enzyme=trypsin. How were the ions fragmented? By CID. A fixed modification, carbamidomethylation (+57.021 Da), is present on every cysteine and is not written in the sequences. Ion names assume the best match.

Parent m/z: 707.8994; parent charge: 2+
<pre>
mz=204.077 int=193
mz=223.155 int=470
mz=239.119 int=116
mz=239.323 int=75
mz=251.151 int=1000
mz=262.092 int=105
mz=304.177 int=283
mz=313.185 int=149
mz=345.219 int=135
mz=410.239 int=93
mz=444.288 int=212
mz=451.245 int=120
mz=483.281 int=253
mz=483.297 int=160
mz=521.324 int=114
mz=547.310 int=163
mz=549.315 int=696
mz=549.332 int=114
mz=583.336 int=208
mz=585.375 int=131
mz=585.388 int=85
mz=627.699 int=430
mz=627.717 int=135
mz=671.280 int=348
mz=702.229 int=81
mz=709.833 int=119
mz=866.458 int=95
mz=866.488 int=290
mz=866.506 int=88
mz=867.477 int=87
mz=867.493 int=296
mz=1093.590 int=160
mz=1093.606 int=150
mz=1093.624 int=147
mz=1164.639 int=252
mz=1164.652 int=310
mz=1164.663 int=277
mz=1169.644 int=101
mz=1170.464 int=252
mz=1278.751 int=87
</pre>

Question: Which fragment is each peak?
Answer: y4 = 444.288, y8 = 866.488, y9 2+ = 483.281, y10 = 1093.606, y10 2+ = 547.310, y11 = 1164.652, b2 = 251.151, b5 = 549.315, b11 = 1169.644, b3-H2O = 304.177, a2 = 223.155, a5 = 521.324, internal-LAQ = 313.185, y8 iso1 = 867.493

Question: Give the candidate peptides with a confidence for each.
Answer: HLAQVPSHTVVAR [firm]

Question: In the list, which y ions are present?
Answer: y4, y8, y9, y10 and y11.